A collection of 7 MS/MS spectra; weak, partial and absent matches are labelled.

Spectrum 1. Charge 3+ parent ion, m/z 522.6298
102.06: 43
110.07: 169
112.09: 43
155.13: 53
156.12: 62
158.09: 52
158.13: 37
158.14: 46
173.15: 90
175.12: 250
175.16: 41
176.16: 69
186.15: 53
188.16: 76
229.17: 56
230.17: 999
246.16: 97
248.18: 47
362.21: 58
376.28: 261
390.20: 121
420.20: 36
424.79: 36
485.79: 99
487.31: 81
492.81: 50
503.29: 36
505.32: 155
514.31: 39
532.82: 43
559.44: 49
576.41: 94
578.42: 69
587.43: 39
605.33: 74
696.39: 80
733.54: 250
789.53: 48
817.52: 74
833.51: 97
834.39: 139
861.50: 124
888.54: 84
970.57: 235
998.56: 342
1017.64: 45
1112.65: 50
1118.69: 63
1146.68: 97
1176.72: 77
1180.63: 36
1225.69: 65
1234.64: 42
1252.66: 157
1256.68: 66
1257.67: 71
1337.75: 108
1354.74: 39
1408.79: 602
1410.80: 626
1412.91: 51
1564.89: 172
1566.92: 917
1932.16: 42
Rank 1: [TMT6plex]-K[TMT6plex]TEISEMNR
Conf.: low
Annotated peaks: {"175.12": "y1", "420.20": "y3", "587.43": "b1", "817.52": "b3", "1017.64": "b5", "1146.68": "b6", "696.39": "b8++", "158.09": "y1-NH3", "559.44": "a1", "789.53": "a3", "1118.69": "a6", "102.06": "imm E", "112.09": "imm R-NH3", "230.17": "intact tag"}

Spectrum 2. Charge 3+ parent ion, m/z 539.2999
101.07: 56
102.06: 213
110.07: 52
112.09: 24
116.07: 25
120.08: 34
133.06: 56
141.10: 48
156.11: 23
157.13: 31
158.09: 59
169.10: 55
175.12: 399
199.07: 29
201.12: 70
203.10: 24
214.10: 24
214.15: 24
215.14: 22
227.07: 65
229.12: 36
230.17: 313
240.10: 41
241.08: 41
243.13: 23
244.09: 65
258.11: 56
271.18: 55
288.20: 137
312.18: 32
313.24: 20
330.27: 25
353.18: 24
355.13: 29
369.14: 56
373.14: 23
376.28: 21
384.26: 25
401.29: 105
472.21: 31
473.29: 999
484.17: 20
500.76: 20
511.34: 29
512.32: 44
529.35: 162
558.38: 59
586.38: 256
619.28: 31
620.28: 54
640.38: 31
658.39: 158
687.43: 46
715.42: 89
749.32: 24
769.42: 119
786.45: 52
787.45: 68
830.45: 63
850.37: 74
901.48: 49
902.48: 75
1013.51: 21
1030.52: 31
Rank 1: K[TMT6plex]DLEDQEQLLR
Conf.: high
Next best: [TMT6plex]-KDLEDQEQLLR (very low)
Localization is not certain.
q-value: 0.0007; Organism: Homo sapiens; Order not shown by the fragments: K1-D2
Annotated peaks, assuming the first: {"175.12": "y1", "288.20": "y2", "401.29": "y3", "529.35": "y4", "658.39": "y5", "786.45": "y6", "901.48": "y7", "1030.52": "y8", "473.29": "b2", "586.38": "b3", "715.42": "b4", "830.45": "b5", "158.09": "y1-NH3", "271.18": "y2-NH3", "384.26": "y3-NH3", "511.34": "y4-H2O", "512.32": "y4-NH3", "640.38": "y5-H2O", "769.42": "y6-NH3", "330.27": "a1", "558.38": "a3", "687.43": "a4", "201.12": "internal DL-CO", "215.14": "internal LE-CO", "229.12": "internal DL", "240.10": "internal QE-H2O", "243.13": "internal LE", "244.09": "internal DQ", "258.11": "internal QE", "355.13": "internal EDQ-H2O", "373.14": "internal EDQ", "101.07": "imm Q", "102.06": "imm E", "112.09": "imm R-NH3", "230.17": "intact tag"}

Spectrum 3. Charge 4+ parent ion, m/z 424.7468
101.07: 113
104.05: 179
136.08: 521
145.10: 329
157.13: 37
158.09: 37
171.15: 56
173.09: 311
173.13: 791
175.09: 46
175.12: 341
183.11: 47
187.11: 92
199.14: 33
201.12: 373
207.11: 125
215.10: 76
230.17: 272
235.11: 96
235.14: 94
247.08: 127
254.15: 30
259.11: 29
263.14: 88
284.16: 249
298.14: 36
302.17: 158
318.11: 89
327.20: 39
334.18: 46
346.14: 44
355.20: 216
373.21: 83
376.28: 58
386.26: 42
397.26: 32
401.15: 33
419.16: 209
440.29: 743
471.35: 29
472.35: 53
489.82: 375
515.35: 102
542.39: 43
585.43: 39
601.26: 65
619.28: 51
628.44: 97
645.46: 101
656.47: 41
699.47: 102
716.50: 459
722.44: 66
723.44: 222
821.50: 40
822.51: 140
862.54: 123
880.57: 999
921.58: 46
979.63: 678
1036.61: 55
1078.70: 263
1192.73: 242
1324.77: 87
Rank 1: TVTAMDVVYALK[TMT6plex]R
Conf.: very high
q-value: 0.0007; Organism: Homo sapiens; Order not shown by the fragments: T1-V2, L11-K12
Annotated peaks: {"175.12": "y1", "645.46": "y3", "716.50": "y4", "440.29": "y5++", "489.82": "y6++", "1192.73": "y8", "201.12": "b2", "302.17": "b3", "373.21": "b4", "619.28": "b6", "158.09": "y1-NH3", "515.35": "y2-NH3", "628.44": "y3-NH3", "699.47": "y4-NH3", "862.54": "y5-NH3", "183.11": "b2-H2O", "284.16": "b3-H2O", "355.20": "b4-H2O", "601.26": "b6-H2O", "173.13": "a2", "145.10": "internal TA-CO", "171.15": "internal VV-CO", "173.09": "internal TA", "187.11": "internal DV-CO", "199.14": "internal VV", "207.11": "internal YA-CO", "215.10": "internal DV", "235.11": "internal YA", "235.14": "internal VY-CO", "247.08": "internal MD", "263.14": "internal VY", "318.11": "internal AMD", "334.18": "internal VYA", "346.14": "internal MDV", "419.16": "internal TAMD", "471.35": "internal LK[TMT6plex]", "542.39": "internal ALK[TMT6plex]", "104.05": "imm M", "136.08": "imm Y", "230.17": "intact tag"}

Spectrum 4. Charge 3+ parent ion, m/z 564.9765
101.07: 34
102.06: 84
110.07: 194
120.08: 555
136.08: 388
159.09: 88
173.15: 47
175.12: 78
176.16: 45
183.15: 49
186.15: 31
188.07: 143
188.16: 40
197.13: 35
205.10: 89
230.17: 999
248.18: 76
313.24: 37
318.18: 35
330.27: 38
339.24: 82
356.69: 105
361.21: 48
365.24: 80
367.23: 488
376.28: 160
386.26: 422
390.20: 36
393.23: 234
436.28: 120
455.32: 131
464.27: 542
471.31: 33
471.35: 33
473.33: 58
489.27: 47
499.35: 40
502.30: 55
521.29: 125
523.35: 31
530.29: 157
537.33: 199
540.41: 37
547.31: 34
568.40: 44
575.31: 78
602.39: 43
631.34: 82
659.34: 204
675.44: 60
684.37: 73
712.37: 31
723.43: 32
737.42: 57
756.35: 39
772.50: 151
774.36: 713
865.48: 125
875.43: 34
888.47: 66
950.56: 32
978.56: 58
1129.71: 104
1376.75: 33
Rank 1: [TMT6plex]-HYEDFPK[TMT6plex]LW
Conf.: very high
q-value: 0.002; Organism: Homo sapiens; Order not shown by the fragments: none
Annotated peaks: {"205.10": "y1", "318.18": "y2", "675.44": "y3", "772.50": "y4", "367.23": "b1", "530.29": "b2", "659.34": "b3", "774.36": "b4", "756.35": "b4-H2O", "339.24": "a1", "502.30": "a2", "631.34": "a3", "455.32": "internal PK[TMT6plex]", "471.35": "internal K[TMT6plex]L", "568.40": "internal PK[TMT6plex]L", "602.39": "internal FPK[TMT6plex]", "102.06": "imm E", "110.07": "imm H", "120.08": "imm F", "136.08": "imm Y", "159.09": "imm W", "230.17": "intact tag"}

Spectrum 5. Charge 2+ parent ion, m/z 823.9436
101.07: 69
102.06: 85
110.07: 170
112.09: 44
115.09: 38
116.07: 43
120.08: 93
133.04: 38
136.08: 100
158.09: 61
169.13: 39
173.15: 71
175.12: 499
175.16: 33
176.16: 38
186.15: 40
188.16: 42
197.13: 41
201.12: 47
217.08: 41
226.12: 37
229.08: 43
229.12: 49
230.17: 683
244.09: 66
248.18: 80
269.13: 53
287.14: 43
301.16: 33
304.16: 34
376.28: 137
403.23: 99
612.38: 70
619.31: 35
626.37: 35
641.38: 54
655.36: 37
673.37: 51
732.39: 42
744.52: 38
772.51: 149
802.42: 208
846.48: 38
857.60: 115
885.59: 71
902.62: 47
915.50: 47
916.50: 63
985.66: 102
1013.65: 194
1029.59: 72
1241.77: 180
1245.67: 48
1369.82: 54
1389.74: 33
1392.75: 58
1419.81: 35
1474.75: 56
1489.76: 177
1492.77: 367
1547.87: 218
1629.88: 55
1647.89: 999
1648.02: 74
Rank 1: [TMT6plex]-GASK[Succinyl]EILSEVER
Conf.: high
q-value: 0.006; Organism: Homo sapiens; Order not shown by the fragments: G1-K4, S8-E9
Annotated peaks: {"175.12": "y1", "304.16": "y2", "403.23": "y3", "619.31": "y5", "732.39": "y6", "673.37": "b4", "802.42": "b5", "915.50": "b6", "158.09": "y1-NH3", "287.14": "y2-NH3", "655.36": "b4-H2O", "102.06": "imm E", "112.09": "imm R-NH3", "230.17": "intact tag"}

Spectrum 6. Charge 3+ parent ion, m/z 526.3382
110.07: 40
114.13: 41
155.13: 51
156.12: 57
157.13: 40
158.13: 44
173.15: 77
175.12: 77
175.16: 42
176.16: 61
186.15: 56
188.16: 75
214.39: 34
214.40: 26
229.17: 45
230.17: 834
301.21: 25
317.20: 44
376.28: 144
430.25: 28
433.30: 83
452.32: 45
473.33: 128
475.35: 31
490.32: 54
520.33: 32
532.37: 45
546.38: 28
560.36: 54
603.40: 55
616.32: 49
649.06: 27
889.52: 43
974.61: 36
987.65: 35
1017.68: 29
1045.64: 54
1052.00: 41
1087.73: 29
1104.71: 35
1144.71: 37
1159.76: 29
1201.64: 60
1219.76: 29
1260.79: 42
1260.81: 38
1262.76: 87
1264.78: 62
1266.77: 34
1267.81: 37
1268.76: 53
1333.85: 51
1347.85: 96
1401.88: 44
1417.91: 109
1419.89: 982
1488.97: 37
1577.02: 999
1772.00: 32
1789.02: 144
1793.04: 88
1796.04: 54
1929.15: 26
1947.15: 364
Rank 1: [TMT6plex]-STGAAK[TMT6plex]AVGK[TMT6plex]
Conf.: high
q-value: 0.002; Organism: Homo sapiens; Order not shown by the fragments: G3-K6
Annotated peaks: {"376.28": "y1", "433.30": "y2", "532.37": "y3", "603.40": "y4", "1159.76": "y8", "1260.81": "y9", "317.20": "b1", "974.61": "b6", "1045.64": "b7", "1144.71": "b8", "520.33": "p-H2O+++", "230.17": "intact tag"}

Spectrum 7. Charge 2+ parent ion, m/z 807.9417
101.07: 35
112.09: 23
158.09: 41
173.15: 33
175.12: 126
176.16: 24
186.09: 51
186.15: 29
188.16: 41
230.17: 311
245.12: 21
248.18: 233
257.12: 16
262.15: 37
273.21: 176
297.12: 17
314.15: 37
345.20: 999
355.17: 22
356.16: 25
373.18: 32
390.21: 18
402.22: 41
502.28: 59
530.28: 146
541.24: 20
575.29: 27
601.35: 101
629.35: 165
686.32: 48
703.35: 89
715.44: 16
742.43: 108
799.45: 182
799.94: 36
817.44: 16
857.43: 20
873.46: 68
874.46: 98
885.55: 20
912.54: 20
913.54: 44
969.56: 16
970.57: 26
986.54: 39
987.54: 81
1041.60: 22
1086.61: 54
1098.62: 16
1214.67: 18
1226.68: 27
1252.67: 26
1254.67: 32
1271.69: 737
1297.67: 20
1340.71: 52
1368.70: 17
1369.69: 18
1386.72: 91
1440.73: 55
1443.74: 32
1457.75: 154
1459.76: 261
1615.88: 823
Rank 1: [TMT6plex]-N[Deamidated]GQVIGIGAGQQSR
Conf.: very high
Organism: Homo sapiens; Order not shown by the fragments: G10-Q11
Annotated peaks: {"175.12": "y1", "262.15": "y2", "390.21": "y3", "575.29": "y5", "703.35": "y7", "873.46": "y9", "986.54": "y10", "345.20": "b1", "402.22": "b2", "530.28": "b3", "629.35": "b4", "742.43": "b5", "799.45": "b6", "912.54": "b7", "969.56": "b8", "158.09": "y1-NH3", "245.12": "y2-NH3", "373.18": "y3-NH3", "686.32": "y7-NH3", "1252.67": "y13-H2O", "502.28": "a3", "601.35": "a4", "186.09": "internal GAG", "257.12": "internal AGQ", "314.15": "internal GQQ", "101.07": "imm Q", "112.09": "imm R-NH3", "230.17": "intact tag"}

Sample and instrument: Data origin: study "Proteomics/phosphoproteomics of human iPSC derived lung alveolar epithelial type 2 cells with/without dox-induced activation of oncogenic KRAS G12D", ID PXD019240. Sample organism: Homo sapiens. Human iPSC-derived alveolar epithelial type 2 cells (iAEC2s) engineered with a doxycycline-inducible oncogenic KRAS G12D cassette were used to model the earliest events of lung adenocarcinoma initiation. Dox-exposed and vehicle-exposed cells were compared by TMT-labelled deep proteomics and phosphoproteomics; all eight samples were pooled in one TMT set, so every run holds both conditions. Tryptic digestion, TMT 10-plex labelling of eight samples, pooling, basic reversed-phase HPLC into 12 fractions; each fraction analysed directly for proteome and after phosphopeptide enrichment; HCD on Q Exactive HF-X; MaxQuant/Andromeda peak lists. Protease for the digest: trypsin. Run on Q Exactive HF-X. Fragments with a clear isotope pattern were recalculated as singly charged ions.